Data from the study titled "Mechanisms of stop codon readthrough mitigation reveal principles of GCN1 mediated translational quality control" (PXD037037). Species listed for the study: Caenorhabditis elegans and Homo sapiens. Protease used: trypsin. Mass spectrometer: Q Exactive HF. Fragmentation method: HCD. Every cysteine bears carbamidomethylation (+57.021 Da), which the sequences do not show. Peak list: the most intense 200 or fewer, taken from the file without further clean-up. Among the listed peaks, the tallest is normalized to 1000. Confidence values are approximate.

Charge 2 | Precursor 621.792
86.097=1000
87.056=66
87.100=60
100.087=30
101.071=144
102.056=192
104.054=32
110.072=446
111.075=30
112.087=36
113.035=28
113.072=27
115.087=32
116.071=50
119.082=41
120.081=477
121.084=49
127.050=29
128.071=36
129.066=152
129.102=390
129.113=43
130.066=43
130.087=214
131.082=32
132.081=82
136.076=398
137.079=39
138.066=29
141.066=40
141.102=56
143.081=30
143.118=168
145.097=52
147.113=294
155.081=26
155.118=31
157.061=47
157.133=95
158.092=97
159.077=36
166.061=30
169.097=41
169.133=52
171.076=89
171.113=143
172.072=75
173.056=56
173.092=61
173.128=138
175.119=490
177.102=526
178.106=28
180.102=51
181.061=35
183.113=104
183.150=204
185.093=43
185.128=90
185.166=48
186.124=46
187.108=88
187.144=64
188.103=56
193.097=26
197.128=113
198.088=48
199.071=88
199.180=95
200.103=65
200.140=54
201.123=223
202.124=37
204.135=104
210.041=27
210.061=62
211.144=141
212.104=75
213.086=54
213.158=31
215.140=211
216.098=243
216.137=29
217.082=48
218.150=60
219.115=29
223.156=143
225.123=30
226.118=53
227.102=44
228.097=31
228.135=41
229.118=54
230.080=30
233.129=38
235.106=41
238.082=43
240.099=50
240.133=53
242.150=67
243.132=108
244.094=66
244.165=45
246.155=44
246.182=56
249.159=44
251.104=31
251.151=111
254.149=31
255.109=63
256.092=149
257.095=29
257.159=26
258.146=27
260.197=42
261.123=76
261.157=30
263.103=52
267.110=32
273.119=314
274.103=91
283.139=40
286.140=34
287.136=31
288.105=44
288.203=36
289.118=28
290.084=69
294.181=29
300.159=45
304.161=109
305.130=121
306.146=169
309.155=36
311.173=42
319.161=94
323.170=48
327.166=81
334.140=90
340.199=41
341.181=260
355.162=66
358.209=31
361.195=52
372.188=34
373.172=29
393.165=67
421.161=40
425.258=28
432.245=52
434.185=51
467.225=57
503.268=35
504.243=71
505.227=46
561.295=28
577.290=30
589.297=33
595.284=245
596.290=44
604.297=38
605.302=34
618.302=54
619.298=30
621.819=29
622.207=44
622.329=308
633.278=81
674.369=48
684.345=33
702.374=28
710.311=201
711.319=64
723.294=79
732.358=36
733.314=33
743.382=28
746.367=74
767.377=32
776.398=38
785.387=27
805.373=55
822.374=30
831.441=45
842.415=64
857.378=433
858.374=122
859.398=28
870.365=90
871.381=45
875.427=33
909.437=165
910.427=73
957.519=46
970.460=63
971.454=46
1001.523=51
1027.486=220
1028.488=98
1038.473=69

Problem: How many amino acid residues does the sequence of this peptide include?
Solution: 10 residues.

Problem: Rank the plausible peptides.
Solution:
  TNGLFDQYER: 99%

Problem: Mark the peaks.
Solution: imm(L/I) (86.097); imm(N) (87.056); imm(L/I) 13C (87.100); imm(Q) (101.071); imm(E) (102.056); imm(R-NH3) (112.087); imm(F) (120.081); imm(F) 13C (121.084); imm(R) (129.113); imm(Y) (136.076); imm(Y) 13C (137.079); y(1)-NH3 (158.092); y(1) (175.119); a(2) (188.103); b(2)-H2O (198.088); b(2)-NH3 (199.071); b(2) (216.098); b(3)-H2O (255.109); b(3)-NH3 (256.092); b(3)-NH3 13C (257.095); b(3) (273.119); y(2)-NH3 (287.136); y(2) (304.161); y(3) (467.225); internal LFDQ (504.243); y(4) (595.284); y(4) 13C (596.290); y(5) (710.311); y(5) 13C (711.319); y(6) (857.378); y(7) (970.460); y(8) (1027.486); y(8) 13C (1028.488)

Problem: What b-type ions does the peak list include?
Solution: b2 and b3.

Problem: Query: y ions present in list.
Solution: y1, y2, y3, y4, y5, y6, y7 and y8.

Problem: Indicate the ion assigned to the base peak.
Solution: m/z 86.097, ion imm(L/I), the immonium ion of leucine or isoleucine.

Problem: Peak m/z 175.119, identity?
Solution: Peak m/z 175.119 -> y(1): the last residue (R), charge 1+.